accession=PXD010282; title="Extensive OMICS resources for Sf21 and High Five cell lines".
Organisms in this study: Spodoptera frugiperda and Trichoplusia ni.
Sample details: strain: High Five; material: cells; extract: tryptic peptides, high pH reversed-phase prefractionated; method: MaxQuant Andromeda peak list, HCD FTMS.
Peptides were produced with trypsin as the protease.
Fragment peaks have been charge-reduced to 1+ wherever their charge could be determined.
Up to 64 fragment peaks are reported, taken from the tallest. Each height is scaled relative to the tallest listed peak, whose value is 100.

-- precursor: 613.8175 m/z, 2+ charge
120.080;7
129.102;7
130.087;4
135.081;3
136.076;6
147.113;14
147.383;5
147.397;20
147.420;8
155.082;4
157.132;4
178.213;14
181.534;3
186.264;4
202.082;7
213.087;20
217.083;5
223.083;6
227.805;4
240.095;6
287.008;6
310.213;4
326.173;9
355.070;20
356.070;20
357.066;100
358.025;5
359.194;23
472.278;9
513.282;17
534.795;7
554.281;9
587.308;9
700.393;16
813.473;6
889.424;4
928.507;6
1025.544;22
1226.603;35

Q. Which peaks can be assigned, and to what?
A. 147.11 y1, 359.19 y3, 472.28 y4, 587.31 y5, 700.39 y6, 813.47 y7, 928.51 y8, 1025.54 y9, 513.28 y9++, 202.08 b2, 129.10 y1-H2O, 130.09 y1-NH3, 326.17 internal PDI, 554.28 internal PDIID

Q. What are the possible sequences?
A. SNPDIIDIPDK
Assignment confidence: high